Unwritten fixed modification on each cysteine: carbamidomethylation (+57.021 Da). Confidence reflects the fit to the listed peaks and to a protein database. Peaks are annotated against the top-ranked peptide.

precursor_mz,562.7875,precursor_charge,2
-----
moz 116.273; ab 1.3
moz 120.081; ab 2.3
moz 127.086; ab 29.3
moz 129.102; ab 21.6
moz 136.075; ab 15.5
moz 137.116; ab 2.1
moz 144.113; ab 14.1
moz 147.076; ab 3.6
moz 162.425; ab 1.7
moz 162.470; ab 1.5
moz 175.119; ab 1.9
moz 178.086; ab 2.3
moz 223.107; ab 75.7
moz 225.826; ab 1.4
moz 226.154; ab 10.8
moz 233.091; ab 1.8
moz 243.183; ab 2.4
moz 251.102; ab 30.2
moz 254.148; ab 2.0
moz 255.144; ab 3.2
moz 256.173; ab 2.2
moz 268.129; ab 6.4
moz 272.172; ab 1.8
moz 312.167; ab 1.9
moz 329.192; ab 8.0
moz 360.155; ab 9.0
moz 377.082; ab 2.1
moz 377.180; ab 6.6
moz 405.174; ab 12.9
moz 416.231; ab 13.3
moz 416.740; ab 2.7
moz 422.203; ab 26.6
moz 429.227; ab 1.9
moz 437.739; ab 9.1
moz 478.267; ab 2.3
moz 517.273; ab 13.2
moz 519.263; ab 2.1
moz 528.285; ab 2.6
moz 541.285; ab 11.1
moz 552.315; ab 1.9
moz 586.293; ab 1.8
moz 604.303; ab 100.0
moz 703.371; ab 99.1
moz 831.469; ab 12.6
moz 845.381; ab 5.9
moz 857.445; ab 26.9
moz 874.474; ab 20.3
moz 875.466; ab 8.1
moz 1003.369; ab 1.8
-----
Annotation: 175.119: y1 +R; 272.172: y2 +P; 329.192: y3 +G; 517.273: y5 +TS; 604.303: y6 +S; 703.371: y7 +V; 874.474: y8 +K[+43.0058]; 437.739: y8++; 251.102: b2 +SY; 422.203: b3 +K[+43.0058]; 255.144: y2-NH3; 312.167: y3-NH3; 586.293: y6-H2O; 857.445: y8-NH3; 429.227: y8-NH3++; 233.091: b2-H2O; 405.174: b3-NH3; 223.107: a2; 136.075: immonium Y
Best candidate: SYK[+43.0058]VSTSGPR (prob. 0.98)
Modified residues: carbamylation on K3
Calculated mass: 1123.5622 Da
Taxon: Homo sapiens
Order not fixed by the main ion series: S1-Y2, T6-S7

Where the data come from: Derived from Homo sapiens. Digestion protease: trypsin. Fragmentation = HCD.